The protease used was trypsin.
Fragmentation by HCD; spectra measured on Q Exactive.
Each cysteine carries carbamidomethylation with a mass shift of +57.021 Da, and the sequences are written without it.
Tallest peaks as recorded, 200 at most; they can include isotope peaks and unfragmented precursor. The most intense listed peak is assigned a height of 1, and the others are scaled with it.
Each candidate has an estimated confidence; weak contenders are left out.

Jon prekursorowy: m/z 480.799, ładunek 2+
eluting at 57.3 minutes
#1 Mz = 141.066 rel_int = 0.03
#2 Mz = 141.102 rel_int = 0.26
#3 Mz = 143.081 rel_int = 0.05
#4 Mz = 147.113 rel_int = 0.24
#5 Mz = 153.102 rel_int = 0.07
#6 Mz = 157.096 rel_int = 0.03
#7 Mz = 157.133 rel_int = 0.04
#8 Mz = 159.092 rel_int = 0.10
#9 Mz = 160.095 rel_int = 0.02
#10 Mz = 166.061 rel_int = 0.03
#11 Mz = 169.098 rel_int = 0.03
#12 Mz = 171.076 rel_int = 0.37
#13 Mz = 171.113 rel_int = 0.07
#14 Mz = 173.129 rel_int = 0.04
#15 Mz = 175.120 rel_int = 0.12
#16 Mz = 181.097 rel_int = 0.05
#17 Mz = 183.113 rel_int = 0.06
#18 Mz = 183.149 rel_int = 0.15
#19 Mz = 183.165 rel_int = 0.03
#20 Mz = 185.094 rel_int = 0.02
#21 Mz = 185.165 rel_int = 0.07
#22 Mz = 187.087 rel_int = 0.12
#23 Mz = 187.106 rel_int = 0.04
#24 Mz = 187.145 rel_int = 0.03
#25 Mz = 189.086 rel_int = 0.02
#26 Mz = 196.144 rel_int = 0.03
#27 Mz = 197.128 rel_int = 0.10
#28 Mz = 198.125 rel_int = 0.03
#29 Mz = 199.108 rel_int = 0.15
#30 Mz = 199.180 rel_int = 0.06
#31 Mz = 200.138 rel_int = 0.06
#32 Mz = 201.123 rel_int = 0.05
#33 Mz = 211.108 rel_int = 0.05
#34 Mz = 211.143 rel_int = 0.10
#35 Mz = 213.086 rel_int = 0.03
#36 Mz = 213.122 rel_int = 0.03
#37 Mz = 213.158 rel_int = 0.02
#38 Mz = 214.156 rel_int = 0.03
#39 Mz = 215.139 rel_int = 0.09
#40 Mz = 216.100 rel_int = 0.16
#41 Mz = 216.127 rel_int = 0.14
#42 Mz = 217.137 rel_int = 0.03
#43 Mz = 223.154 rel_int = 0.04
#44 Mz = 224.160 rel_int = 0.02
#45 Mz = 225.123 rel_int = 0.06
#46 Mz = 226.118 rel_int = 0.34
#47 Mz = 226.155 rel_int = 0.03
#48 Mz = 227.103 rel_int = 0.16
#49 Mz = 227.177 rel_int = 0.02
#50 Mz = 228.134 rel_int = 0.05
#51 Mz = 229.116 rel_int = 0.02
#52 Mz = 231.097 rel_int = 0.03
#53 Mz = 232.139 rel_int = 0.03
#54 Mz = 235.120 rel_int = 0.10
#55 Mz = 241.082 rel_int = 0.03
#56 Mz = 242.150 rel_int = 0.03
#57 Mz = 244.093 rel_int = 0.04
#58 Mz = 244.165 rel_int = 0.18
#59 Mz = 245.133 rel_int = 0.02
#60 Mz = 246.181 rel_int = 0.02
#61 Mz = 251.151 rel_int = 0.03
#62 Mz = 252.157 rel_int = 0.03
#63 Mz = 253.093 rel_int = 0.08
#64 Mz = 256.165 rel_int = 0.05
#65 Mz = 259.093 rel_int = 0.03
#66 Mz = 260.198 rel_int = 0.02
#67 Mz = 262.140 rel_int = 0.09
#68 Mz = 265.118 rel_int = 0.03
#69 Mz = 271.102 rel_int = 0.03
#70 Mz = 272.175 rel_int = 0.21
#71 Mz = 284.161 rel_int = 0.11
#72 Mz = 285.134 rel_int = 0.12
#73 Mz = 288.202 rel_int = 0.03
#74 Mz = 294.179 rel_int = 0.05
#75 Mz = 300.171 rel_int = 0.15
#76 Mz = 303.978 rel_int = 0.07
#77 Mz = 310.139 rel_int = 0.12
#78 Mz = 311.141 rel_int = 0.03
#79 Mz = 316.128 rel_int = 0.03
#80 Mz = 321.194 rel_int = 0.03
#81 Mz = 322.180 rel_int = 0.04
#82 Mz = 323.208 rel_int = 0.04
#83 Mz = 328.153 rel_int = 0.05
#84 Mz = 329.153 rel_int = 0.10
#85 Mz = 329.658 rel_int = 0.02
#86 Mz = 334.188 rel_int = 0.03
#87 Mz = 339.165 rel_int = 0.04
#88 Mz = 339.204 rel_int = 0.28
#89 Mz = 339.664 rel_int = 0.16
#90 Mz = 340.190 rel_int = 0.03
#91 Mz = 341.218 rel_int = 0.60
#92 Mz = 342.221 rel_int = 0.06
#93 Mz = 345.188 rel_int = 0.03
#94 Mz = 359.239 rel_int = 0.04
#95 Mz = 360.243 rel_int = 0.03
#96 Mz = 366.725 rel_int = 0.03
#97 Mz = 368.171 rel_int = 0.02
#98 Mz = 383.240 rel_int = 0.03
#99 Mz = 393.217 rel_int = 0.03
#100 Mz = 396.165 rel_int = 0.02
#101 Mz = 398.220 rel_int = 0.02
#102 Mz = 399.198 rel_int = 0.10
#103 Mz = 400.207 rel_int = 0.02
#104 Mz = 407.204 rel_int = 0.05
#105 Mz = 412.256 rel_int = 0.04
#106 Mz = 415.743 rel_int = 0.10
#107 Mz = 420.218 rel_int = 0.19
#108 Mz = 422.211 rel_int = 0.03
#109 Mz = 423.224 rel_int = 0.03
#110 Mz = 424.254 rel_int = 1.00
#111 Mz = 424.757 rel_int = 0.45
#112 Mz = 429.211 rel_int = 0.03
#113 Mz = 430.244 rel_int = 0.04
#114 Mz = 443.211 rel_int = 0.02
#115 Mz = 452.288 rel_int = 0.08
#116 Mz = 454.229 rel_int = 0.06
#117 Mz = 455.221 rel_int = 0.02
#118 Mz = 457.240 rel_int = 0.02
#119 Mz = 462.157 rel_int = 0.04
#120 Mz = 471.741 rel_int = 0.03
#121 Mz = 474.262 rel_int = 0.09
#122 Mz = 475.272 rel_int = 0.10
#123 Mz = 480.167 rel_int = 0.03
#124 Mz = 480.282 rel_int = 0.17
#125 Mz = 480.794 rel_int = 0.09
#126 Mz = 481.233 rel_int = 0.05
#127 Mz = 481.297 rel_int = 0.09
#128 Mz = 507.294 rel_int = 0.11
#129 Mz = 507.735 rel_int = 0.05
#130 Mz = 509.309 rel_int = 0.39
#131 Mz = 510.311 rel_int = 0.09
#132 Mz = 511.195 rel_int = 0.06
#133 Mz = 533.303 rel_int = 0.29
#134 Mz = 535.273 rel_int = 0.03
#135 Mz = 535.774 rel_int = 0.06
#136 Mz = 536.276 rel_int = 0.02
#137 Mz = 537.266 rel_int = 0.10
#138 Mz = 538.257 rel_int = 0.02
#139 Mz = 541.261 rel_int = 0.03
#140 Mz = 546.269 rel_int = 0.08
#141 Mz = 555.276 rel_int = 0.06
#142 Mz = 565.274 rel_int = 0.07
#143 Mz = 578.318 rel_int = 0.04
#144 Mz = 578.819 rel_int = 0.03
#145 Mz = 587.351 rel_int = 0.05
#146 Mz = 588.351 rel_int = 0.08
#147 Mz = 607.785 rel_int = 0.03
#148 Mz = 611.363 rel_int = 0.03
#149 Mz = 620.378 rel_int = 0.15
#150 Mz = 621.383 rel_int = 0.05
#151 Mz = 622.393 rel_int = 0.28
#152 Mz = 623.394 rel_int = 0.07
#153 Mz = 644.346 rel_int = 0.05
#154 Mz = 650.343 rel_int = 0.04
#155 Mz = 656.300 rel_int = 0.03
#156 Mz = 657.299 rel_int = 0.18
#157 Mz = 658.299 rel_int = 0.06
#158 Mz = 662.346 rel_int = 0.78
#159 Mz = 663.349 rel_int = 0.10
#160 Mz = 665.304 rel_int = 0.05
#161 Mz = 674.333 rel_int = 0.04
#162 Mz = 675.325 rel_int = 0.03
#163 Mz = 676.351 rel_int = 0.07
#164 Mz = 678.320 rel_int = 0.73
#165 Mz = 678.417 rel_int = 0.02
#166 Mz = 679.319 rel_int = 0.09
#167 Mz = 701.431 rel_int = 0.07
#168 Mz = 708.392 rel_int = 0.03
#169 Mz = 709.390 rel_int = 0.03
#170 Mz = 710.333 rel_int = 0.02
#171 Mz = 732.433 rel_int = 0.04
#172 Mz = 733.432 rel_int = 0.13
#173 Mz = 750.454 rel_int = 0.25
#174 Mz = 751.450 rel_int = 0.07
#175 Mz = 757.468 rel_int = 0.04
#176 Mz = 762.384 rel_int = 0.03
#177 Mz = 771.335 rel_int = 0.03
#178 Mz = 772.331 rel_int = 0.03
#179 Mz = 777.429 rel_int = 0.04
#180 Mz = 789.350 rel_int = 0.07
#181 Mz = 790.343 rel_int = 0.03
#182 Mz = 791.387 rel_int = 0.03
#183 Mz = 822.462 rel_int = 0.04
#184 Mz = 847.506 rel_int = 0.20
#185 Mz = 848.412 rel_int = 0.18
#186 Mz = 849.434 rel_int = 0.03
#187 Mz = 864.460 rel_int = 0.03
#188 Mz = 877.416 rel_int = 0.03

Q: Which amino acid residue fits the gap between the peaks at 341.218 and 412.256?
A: For a gap of 71.038, the match is alanine (A), with residue mass 71.037.

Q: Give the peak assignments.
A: 424.254 y8++, 341.218 y3, 424.757 y8++ isotope, 509.309 y5, 622.393 y6, 339.204 b3, 750.454 y7, 147.113 y1, 847.506 y8, 244.165 y2, 183.149 a2, 620.378 b6, 733.432 y7-NH3, 507.294 int. PQLPA, 415.743 y8-NH3++, 211.143 b2, 510.311 y5 isotope, 452.288 b4, 623.394 y6 isotope, 342.221 y3 isotope, 621.383 b6 isotope, 412.256 y4, 322.180 b3-NH3, 323.208 y3-H2O, 226.155 y2-H2O, 321.194 b3-H2O

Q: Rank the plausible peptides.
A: LPQLPAPPK
How sure: high
Further peaks fit a co-eluting peptide: LWEISTGR (2+), giving 175.120 y1, 232.139 y2, 300.171 b2, 420.218 y4, 429.211 b3, 533.303 y5, 662.346 y6